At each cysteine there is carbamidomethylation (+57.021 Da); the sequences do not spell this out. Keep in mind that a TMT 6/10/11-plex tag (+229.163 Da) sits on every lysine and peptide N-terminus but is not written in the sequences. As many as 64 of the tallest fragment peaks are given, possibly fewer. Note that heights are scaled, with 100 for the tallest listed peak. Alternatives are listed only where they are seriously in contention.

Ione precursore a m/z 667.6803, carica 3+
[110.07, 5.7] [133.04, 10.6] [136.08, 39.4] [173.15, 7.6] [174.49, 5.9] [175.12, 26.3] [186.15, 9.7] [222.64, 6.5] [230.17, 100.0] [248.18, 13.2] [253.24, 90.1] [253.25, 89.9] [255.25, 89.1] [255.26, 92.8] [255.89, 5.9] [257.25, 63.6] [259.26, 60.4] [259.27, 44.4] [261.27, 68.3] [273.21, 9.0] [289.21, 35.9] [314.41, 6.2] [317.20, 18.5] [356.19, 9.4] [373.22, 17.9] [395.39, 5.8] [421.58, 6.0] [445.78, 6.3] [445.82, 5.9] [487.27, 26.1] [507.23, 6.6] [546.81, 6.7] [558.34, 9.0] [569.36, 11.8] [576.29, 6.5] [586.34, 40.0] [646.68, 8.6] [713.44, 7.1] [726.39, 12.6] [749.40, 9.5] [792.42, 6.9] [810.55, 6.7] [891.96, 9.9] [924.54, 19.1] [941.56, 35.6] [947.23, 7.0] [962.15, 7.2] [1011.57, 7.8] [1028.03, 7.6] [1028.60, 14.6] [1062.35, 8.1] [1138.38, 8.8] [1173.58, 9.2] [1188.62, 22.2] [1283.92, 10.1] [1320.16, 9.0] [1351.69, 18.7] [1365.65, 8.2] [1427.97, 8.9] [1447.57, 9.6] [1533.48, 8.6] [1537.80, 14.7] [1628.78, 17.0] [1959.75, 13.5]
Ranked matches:
* SM(ox)SVYCSPNKPTR - confident, 99%
Modifications: oxidation on M2; Chemical formula: C79[13C]8H143N21[15N]2O26S2; Theoretical neutral mass: 2000.0225 Da; Intensity explained: 36%; Bond coverage: 8 of 12; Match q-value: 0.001; Protein's organism: Mytilus galloprovincialis; Observed mass: 2000.019 Da; Residues the ladder does not order: S3-V4, P8-K10, P11-T12
Fragment ions:
[110.07, 5.7](unassigned) [133.04, 10.6](immonium C(cam)) [136.08, 39.4](immonium Y) [173.15, 7.6](unassigned) [174.49, 5.9](unassigned) [175.12, 26.3](y1) [186.15, 9.7](unassigned) [222.64, 6.5](unassigned) [230.17, 100.0](cleaved tag) [248.18, 13.2](unassigned) [253.24, 90.1](unassigned) [253.25, 89.9](unassigned) [255.25, 89.1](unassigned) [255.26, 92.8](unassigned) [255.89, 5.9](unassigned) [257.25, 63.6](unassigned) [259.26, 60.4](unassigned) [259.27, 44.4](unassigned) [261.27, 68.3](unassigned) [273.21, 9.0](unassigned) [289.21, 35.9](a1) [314.41, 6.2](unassigned) [317.20, 18.5](b1) [356.19, 9.4](y3-NH3) [373.22, 17.9](y3) [395.39, 5.8](unassigned) [421.58, 6.0](unassigned) [445.78, 6.3](unassigned) [445.82, 5.9](unassigned) [487.27, 26.1](b3-CH4SO) [507.23, 6.6](unassigned) [546.81, 6.7](unassigned) [558.34, 9.0](unassigned) [569.36, 11.8](int PNK) [576.29, 6.5](unassigned) [586.34, 40.0](b4-CH4SO) [646.68, 8.6](unassigned) [713.44, 7.1](y4-NH3) [726.39, 12.6](unassigned) [749.40, 9.5](b5-CH4SO) [792.42, 6.9](unassigned) [810.55, 6.7](unassigned) [891.96, 9.9](unassigned) [924.54, 19.1](y6-NH3) [941.56, 35.6](y6) [947.23, 7.0](unassigned) [962.15, 7.2](unassigned) [1011.57, 7.8](y7-NH3) [1028.03, 7.6](unassigned) [1028.60, 14.6](y7) [1062.35, 8.1](unassigned) [1138.38, 8.8](unassigned) [1173.58, 9.2](unassigned) [1188.62, 22.2](y8) [1283.92, 10.1](unassigned) [1320.16, 9.0](unassigned) [1351.69, 18.7](y9) [1365.65, 8.2](unassigned) [1427.97, 8.9](unassigned) [1447.57, 9.6](unassigned) [1533.48, 8.6](unassigned) [1537.80, 14.7](y11) [1628.78, 17.0](b10) [1959.75, 13.5](unassigned)

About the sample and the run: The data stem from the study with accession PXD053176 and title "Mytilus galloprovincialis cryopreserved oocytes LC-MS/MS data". The sample was obtained from Mytilus galloprovincialis. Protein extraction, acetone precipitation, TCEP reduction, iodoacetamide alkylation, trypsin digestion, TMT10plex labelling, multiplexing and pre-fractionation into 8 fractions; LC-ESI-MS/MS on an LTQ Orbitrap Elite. Experimental condition: material: oocytes; multiplexed conditions: seawater control, DMSO 1.5 M, ethylene glycol 1.5 M, each cryoprotectant with flash freezing or monitored slow freezing; fraction: 7. Proteins were digested with trypsin. Acquisition instrument: LTQ Orbitrap Elite.